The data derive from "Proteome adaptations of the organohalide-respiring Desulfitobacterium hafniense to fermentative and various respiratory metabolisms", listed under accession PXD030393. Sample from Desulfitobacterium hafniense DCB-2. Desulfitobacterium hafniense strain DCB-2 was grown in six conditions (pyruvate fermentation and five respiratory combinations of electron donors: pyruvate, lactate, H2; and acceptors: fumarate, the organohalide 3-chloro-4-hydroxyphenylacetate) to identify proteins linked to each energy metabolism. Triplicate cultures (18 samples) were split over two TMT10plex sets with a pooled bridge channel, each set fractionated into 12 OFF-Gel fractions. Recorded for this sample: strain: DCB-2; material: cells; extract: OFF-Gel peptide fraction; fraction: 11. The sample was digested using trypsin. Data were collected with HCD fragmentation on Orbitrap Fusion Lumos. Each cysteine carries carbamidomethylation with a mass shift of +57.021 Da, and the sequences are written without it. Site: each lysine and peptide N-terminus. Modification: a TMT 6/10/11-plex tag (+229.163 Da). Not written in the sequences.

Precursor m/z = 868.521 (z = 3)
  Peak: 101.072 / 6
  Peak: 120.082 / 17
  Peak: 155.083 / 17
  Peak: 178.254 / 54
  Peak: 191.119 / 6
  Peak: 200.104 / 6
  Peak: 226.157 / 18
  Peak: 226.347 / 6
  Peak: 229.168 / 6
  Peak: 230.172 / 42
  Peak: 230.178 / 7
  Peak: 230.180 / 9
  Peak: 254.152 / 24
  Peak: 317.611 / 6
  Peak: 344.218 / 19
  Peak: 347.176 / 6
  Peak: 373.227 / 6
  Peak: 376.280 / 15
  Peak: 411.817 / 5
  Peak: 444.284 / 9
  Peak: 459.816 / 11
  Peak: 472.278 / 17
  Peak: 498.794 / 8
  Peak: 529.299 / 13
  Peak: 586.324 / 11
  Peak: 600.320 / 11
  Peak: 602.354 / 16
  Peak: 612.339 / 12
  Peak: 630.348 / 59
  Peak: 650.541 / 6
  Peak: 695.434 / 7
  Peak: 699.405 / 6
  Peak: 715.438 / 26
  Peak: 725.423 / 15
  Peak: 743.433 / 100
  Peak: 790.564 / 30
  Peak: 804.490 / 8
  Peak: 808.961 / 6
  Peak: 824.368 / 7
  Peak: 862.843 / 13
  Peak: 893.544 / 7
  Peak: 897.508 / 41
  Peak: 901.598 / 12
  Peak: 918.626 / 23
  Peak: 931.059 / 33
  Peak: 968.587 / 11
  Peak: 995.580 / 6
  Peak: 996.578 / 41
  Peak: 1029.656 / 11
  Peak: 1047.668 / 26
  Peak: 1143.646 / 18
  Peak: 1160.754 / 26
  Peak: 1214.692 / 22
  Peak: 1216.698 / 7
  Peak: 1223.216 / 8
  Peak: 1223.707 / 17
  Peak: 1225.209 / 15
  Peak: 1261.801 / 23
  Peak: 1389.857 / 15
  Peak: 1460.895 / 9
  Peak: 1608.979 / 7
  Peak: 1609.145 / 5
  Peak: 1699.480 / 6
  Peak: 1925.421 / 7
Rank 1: NQGTLPGVFAQTLEQGKK (secure, 99%)
Modified residues: only the fixed ones; Monoisotopic mass: 2602.5051 Da; Share of listed intensity explained: 76%; Bond coverage: 15 of 17; Protein match: Carbamoyl phosphate synthase small chain (carA, B8FT11); Order not fixed by the main ion series: P6-G7, G16-K17
What each peak is:
  Peak: 101.072 / 6 [Imm-Q]
  Peak: 120.082 / 17 [Imm-F]
  Peak: 155.083 / 17 [int. PG]
  Peak: 178.254 / 54 [none]
  Peak: 191.119 / 6 [none]
  Peak: 200.104 / 6 [int. AQ]
  Peak: 226.157 / 18 [none]
  Peak: 226.347 / 6 [none]
  Peak: 229.168 / 6 [none]
  Peak: 230.172 / 42 [whole tag]
  Peak: 230.178 / 7 [none]
  Peak: 230.180 / 9 [none]
  Peak: 254.152 / 24 [int. PGV]
  Peak: 317.611 / 6 [none]
  Peak: 344.218 / 19 [b1]
  Peak: 347.176 / 6 [int. FAQ]
  Peak: 373.227 / 6 [none]
  Peak: 376.280 / 15 [y1]
  Peak: 411.817 / 5 [none]
  Peak: 444.284 / 9 [a2]
  Peak: 459.816 / 11 [y4 2+]
  Peak: 472.278 / 17 [b2]
  Peak: 498.794 / 8 [none]
  Peak: 529.299 / 13 [b3]
  Peak: 586.324 / 11 [none]
  Peak: 600.320 / 11 [int. PGVFAQ]
  Peak: 602.354 / 16 [a4]
  Peak: 612.339 / 12 [b4-H2O]
  Peak: 630.348 / 59 [b4]
  Peak: 650.541 / 6 [none]
  Peak: 695.434 / 7 [y8 2+]
  Peak: 699.405 / 6 [none]
  Peak: 715.438 / 26 [a5]
  Peak: 725.423 / 15 [b5-H2O]
  Peak: 743.433 / 100 [b5]
  Peak: 790.564 / 30 [y3]
  Peak: 804.490 / 8 [y10 2+]
  Peak: 808.961 / 6 [none]
  Peak: 824.368 / 7 [none]
  Peak: 862.843 / 13 [precursor-NH3 3+]
  Peak: 893.544 / 7 [none]
  Peak: 897.508 / 41 [b7]
  Peak: 901.598 / 12 [y4-NH3]
  Peak: 918.626 / 23 [y4]
  Peak: 931.059 / 33 [y13 2+]
  Peak: 968.587 / 11 [a8]
  Peak: 995.580 / 6 [none]
  Peak: 996.578 / 41 [b8]
  Peak: 1029.656 / 11 [y5-H2O]
  Peak: 1047.668 / 26 [y5]
  Peak: 1143.646 / 18 [b9]
  Peak: 1160.754 / 26 [y6]
  Peak: 1214.692 / 22 [b10]
  Peak: 1216.698 / 7 [none]
  Peak: 1223.216 / 8 [none]
  Peak: 1223.707 / 17 [none]
  Peak: 1225.209 / 15 [none]
  Peak: 1261.801 / 23 [y7]
  Peak: 1389.857 / 15 [y8]
  Peak: 1460.895 / 9 [y9]
  Peak: 1608.979 / 7 [none]
  Peak: 1609.145 / 5 [none]
  Peak: 1699.480 / 6 [none]
  Peak: 1925.421 / 7 [none]